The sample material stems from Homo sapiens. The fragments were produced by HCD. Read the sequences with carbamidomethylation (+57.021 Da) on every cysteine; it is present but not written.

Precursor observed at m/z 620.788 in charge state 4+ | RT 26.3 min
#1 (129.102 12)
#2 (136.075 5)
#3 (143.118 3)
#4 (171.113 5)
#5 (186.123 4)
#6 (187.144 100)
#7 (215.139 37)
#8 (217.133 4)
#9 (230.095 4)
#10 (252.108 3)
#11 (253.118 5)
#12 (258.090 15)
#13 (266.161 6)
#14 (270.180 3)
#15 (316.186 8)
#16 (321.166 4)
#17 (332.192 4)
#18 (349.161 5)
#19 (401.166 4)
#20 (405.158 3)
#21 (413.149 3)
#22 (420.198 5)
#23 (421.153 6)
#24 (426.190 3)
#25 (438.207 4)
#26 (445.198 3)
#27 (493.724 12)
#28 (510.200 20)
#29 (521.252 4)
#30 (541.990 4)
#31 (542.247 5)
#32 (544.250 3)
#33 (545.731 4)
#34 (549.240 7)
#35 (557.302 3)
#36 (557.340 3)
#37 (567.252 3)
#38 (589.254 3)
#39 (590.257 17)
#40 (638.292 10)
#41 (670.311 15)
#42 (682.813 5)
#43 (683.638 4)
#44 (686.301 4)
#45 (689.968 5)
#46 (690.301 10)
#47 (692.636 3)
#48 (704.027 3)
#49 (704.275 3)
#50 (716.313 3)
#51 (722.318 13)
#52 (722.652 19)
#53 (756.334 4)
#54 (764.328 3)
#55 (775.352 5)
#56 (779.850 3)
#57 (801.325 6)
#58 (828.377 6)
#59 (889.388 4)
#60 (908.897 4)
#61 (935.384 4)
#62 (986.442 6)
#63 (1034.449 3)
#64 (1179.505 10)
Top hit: TLTPGGHAEHDGKPFCHKPCYA - 99%
PTMs: only the fixed ones
Elemental formula: C108H158N32O32S2
Theoretical neutral mass: 2479.1161 Da
Matched intensity: 74%
Species: Homo sapiens
Peak annotations:
- 187.144: a2
- 215.139: b2
- 510.200: y4
- 722.652: y19 3+ isotope
- 590.257: y9 2+
- 258.090: int. PC
- 670.311: int. PFCHK
- 722.318: y19 3+
- 1179.505: y9
- 690.301: y18 3+ isotope
- 638.292: y5
- 316.186: b3
- 549.240: int. PGGHAE
- 266.161: int. HK
- 421.153: int. PCY
- 420.198: int. PGGHA
- 689.968: y18 3+
- 682.813: y11 2+
- 136.075: Y immonium
- 253.118: y2
- 775.352: y6
- 349.161: int. PGGH
- 908.897: y15 2+
- 541.990: y19 4+
- 186.123: int. GK
- 935.384: y7
- 438.207: int. HDGK
- 230.095: int. PC-CO
- 252.108: int. GGH
- 405.158: int. PFC
- 567.252: y20 4+
- 426.190: int. CHK
- 413.149: y3
- 1034.449: y18 2+